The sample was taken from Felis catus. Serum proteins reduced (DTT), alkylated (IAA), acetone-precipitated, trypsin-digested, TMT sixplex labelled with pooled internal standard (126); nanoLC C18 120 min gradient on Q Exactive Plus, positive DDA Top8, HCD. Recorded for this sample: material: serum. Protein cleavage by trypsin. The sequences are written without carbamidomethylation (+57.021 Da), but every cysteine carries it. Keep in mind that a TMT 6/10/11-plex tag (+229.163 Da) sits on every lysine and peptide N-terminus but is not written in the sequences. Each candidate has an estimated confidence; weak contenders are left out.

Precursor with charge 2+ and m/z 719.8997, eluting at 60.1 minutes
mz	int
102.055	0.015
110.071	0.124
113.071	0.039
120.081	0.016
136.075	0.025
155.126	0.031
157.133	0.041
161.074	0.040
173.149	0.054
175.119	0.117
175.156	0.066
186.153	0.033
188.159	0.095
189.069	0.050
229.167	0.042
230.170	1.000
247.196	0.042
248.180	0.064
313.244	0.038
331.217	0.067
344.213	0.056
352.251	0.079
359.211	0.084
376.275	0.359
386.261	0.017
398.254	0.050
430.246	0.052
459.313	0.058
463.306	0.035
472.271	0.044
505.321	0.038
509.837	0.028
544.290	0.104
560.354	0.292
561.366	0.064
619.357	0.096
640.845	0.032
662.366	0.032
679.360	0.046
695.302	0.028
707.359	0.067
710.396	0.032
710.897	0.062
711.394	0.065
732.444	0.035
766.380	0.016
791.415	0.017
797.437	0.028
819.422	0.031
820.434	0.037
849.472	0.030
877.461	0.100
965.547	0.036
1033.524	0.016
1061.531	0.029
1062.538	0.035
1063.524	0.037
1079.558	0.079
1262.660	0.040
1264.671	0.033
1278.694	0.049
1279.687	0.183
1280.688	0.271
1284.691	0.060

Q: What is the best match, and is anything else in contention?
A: EANYIGADK - confident, 99%

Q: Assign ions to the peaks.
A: 376.28 [y1] | 619.36 [y4] | 732.44 [y5] | 359.21 [b1] | 430.25 [b2] | 544.29 [b3] | 707.36 [b4] | 820.43 [b5] | 877.46 [b6] | 1063.52 [b8] | 331.22 [a1] | 679.36 [a4] | 710.90 [prec-H2O 2+] | 711.39 [prec-NH3 2+] | 102.06 [Imm-E] | 136.08 [Imm-Y] | 230.17 [tag ion]